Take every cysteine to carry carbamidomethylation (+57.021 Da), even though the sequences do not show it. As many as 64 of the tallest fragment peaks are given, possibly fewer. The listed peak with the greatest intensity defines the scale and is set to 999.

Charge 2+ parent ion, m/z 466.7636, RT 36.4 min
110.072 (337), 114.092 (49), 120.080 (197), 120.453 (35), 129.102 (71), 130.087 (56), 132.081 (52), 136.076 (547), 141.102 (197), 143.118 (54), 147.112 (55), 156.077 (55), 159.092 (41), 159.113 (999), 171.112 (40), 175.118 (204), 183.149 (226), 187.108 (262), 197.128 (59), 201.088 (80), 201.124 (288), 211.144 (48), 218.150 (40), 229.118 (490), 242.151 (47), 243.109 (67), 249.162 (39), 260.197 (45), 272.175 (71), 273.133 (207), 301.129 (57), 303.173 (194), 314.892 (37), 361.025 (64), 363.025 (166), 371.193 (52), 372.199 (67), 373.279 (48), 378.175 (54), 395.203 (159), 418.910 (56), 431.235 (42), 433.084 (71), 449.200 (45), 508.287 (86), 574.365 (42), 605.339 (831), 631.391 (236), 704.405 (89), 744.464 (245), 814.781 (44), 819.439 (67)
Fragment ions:
mz,ion
175.118,y1 +R
395.203,y3 +YG
508.287,y4 +I
605.339,y5 +P
303.173,y5^2
704.405,y6 +V
819.439,y7 +D
229.118,b2 +ID
378.175,y3-17
201.124,a2
136.076,immonium Y
Top hit: IDVPIYGR, confident
PTMs: none
Formula: C43H69N11O12
Theoretical neutral mass: 931.5127 Da
Mass error: -0.1 ppm
Intensity explained: 39%
Bond coverage: 6 of 7
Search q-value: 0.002
Protein: DNA damage-binding protein 1 (DBB1, Q6L4S0)
Species: Oryza sativa
Peptide ends: one end was not made by the enzyme
Residues the ladder does not order: Y6-G7

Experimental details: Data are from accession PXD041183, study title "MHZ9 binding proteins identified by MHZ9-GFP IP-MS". The sample was prepared from Oryza sativa. Conditions of this sample: material: etiolated seedlings; treatment: ethylene; dose: 10 μL/L; time: 8 h ethylene, 2-day-old seedlings; extract: GFP-Trap immunoprecipitation. Peptides were generated by digestion with trypsin. Instrument = Q Exactive.